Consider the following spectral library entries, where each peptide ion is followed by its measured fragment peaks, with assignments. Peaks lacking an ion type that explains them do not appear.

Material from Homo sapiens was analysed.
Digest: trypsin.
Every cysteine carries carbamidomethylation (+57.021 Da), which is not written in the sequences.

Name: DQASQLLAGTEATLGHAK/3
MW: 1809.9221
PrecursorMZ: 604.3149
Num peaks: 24
129.065 26 int. AG
129.102 31 y1-H2O
130.086 17 y1-NH3
147.113 32 y1
215.139 17 int. TL
216.098 39 a2
244.092 84 b2
287.135 23 a3
329.182 19 int. SQL
355.207 16 y3
400.219 15 int. ASQL
412.231 29 y4
525.311 19 y5
626.373 31 y6
643.303 29 b6
697.404 42 y7
810.402 52 b8-NH3
826.436 38 y8
927.483 16 y9
966.500 17 y10-H2O
984.508 100 y10
1037.534 31 y11-H2O
1055.542 96 y11
1168.621 23 y12
Probability correct: 0.99

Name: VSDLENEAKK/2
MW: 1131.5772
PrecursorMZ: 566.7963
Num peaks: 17
129.102 34 y1-H2O
130.086 16 y1-NH3
147.113 23 y1
159.113 22 a2
169.097 5 b2-H2O
187.107 15 b2
275.208 6 y2
284.123 10 b3-H2O
302.134 12 b3
346.242 7 y3
416.230 6 y7²⁺
589.333 14 y5
641.267 10 b6-NH3
718.370 28 y6
831.458 24 y7
946.487 45 y8
1033.516 100 y9
Probability correct: 0.99

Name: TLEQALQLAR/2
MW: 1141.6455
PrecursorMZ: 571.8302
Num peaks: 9
175.119 37 y1
187.144 100 a2
215.139 41 b2
359.241 9 y3
487.301 12 y4
600.384 22 y5
671.420 39 y6
799.484 33 y7
928.523 76 y8
Probability correct: 0.99

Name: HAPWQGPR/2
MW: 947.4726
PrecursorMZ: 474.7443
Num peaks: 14
158.093 3 y1-NH3
175.119 18 y1
181.109 32 a2
209.104 38 b2
256.144 1 int. PW-CO
284.140 2 int. PW
329.191 2 y3
412.198 3 int. PWQ
440.223 3 y4-NH3
457.251 7 y4
643.329 5 y5
723.358 3 y6-NH3
740.385 100 y6
811.421 20 y7
Probability correct: 0.99

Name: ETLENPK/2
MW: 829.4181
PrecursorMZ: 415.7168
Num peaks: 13
129.102 100 y1-H2O
130.087 26 y1-NH3
147.113 58 y1
203.102 18 a2
213.087 23 b2-H2O
226.155 13 y2-H2O
231.097 13 b2
244.166 99 y2
341.178 24 y3-NH3
358.208 45 y3
469.241 33 y4-H2O
487.251 79 y4
600.332 73 y5
Probability correct: 0.99

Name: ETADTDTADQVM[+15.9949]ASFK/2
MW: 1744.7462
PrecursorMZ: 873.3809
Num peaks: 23
120.081 100 F immonium
187.071 27 int. AD
213.087 53 b2-H2O
217.081 22 int. DT
284.125 19 b3-H2O
381.210 26 y3
399.152 22 b4-H2O
452.253 24 y4
500.197 30 b5-H2O
535.284 16 y5-CH4SO
599.287 41 y5
698.363 17 y6
826.402 19 y7
877.444 27 y8-CH4SO
941.431 41 y8
948.480 26 y9-CH4SO
1012.474 43 y9
1049.522 22 y10-CH4SO
1113.532 40 y10
1164.544 26 y11-CH4SO
1228.547 64 y11
1265.590 18 y12-CH4SO
1329.588 19 y12
Probability correct: 0.99